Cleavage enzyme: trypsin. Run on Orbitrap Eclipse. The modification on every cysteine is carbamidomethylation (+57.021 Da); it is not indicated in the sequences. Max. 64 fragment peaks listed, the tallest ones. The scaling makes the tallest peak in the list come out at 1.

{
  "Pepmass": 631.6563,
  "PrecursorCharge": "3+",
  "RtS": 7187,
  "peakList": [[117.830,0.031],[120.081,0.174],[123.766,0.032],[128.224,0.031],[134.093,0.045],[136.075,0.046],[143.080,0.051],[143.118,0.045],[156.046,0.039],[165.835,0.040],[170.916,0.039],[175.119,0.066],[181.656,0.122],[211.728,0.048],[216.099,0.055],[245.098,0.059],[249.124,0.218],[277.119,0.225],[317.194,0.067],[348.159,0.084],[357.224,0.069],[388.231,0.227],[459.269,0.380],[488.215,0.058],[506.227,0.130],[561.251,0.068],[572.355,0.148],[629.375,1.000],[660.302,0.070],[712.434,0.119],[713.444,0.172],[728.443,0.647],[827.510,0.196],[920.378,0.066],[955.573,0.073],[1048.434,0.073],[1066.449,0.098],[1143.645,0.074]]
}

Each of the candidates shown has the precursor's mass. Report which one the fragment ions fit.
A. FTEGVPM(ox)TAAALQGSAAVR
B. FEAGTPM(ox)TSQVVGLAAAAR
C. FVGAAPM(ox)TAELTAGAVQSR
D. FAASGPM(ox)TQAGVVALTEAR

The answer is FEAGTPM(ox)TSQVVGLAAAAR, option B. Compare the matched b and y ions: 2 for A, 14 for B, 1 for C and 1 for D.

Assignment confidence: secure
Interpreted peaks:
- 175.119: y1
- 317.194: y3
- 388.231: y4
- 459.269: y5
- 572.355: y6
- 629.375: y7
- 728.443: y8
- 827.510: y9
- 955.573: y10
- 1143.645: y12
- 277.119: b2
- 348.159: b3
- 506.227: b5
- 1066.449: b10
- 488.215: b5-H2O
- 920.378: b9-H2O
- 1048.434: b10-H2O
- 249.124: a2
- 143.080: internal AA
- 216.099: internal SQ
- 245.098: internal PM(ox)
- 660.302: internal PM(ox)TSQV
- 120.081: immonium F